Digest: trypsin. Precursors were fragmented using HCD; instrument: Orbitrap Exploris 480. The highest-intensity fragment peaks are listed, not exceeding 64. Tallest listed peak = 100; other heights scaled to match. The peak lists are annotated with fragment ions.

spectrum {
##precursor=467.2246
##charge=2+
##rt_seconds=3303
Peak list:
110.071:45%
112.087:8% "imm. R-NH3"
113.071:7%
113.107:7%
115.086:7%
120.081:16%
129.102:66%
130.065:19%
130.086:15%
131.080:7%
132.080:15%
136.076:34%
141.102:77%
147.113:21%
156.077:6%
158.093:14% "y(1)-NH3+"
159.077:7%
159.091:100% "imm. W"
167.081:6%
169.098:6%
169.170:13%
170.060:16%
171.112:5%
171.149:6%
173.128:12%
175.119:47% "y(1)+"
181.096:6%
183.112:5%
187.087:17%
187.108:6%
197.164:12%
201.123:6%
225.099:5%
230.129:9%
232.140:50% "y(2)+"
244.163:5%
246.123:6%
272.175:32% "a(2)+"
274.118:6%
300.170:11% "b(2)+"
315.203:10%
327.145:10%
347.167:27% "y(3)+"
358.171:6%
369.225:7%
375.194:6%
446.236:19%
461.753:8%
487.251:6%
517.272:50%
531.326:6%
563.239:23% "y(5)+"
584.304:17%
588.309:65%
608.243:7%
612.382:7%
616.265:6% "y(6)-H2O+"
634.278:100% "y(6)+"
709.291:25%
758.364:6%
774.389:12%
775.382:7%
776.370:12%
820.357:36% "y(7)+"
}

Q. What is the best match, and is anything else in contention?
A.
1. IWATDDGR | fairly high

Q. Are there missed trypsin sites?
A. No, none.

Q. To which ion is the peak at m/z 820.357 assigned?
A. m/z 820.357: y(7)+, the last 7 residues (WATDDGR), charge 1+.